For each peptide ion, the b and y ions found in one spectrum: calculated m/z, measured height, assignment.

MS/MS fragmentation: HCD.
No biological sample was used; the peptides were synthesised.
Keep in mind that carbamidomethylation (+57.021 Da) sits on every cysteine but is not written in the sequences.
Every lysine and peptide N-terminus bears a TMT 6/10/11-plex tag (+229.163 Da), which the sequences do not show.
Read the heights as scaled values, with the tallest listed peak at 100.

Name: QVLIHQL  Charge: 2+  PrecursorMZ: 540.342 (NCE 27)
"260.160","20" [y2];
"358.229","2" [b1];
"397.219","23" [y3];
"410.766","44" [b5^2+];
"457.297","4" [b2];
"474.795","100" [b6^2+];
"510.303","3" [y4];
"570.381","19" [b3];
"683.465","50" [b4];
"820.524","32" [b5]

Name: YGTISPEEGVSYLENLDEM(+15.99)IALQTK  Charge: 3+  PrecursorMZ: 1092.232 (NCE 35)
"376.276","57" [y1];
"393.234","9" [b1];
"450.255","5" [b2];
"477.323","77" [y2];
"551.303","19" [b3];
"605.382","62" [y3];
"664.387","50" [b4];
"718.466","56" [y4];
"751.419","100" [b5];
"789.503","80" [y5];
"902.587","23" [y6];
"977.514","30" [b7];
"1049.623","7" [y7];
"1106.557","31" [b8];
"1163.578","49" [b9];
"1178.665","6" [y8];
"1262.647","42" [b10];
"1293.692","17" [y9];
"1349.679","26" [b11];
"1406.776","4" [y10];
"1512.742","16" [b12];
"1520.819","7" [y11];
"1625.826","12" [b13];
"1649.862","2" [y12];
"1754.869","8" [b14];
"1868.911","4" [b15]

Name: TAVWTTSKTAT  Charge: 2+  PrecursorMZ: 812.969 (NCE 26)
"331.218","23" [b1];
"402.255","27" [b2];
"501.323","63" [b3];
"649.408","5" [y4];
"667.398","40" [b8^2+];
"687.403","21" [b4];
"717.922","46" [b9^2+];
"736.440","9" [y5];
"753.440","100" [b10^2+];
"788.450","12" [b5];
"837.488","15" [y6];
"889.498","3" [b6];
"938.536","18" [y7];
"976.530","2" [b7];
"1124.615","27" [y8];
"1223.683","8" [y9]